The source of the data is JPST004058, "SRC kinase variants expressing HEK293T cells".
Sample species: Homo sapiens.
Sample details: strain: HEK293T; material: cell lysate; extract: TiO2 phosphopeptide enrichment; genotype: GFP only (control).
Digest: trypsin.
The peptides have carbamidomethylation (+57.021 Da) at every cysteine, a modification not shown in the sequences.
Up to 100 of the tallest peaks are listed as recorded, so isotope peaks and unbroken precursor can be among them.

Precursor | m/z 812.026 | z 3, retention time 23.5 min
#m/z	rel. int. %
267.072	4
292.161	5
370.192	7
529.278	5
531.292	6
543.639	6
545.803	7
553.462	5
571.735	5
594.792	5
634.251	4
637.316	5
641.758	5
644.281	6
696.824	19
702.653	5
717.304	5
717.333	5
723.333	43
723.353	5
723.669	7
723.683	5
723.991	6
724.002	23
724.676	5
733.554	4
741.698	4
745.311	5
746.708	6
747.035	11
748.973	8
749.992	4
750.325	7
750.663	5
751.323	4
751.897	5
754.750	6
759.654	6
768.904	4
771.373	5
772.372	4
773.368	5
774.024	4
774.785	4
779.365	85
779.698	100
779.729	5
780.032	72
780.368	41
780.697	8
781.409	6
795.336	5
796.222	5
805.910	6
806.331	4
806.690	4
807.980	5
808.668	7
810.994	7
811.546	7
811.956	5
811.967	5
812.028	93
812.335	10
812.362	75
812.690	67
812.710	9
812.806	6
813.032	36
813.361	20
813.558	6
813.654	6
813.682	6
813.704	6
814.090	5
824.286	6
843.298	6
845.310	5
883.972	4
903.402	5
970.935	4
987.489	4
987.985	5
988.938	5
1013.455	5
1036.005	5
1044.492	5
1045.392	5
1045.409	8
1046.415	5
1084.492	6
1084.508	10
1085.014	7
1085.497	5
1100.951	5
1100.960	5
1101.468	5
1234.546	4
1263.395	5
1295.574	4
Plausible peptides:
#1 VS[Phospho]PPPAPS[Phospho]PPKAPDTNKEDDSK [90%]
Modifications: phosphorylation on S2 and phosphorylation on S8
Calculated monoisotopic mass: 2433.0502 Da
Explained intensity: 34%
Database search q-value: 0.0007
Protein match: Insulin receptor substrate 4 (IRS4, O14654)
Protein's organism: Homo sapiens
Precursor neutral mass: 2433.056 Da
Residues the ladder does not order: V1-S2, P3-A6, P7-S8, P9-D20, S21-K22
Fragment annotation: 267.072: b2, 531.292: b6-H3PO4, 594.792: b12-H3PO4(2+), 723.333: y20(3+), 723.669: y20(3+) iso1, 771.373: y14(2+), 779.365: p-H3PO4(3+), 779.698: p-H3PO4(3+) iso1, 780.032: p-H3PO4(3+) iso2, 780.368: p-H3PO4(3+) iso3, 795.336: b8-H3PO4, 806.331: p-NH3(3+), 903.402: y16(2+), 1084.492: y20(2+), 1100.960: b20(2+), 1101.468: b20(2+) iso1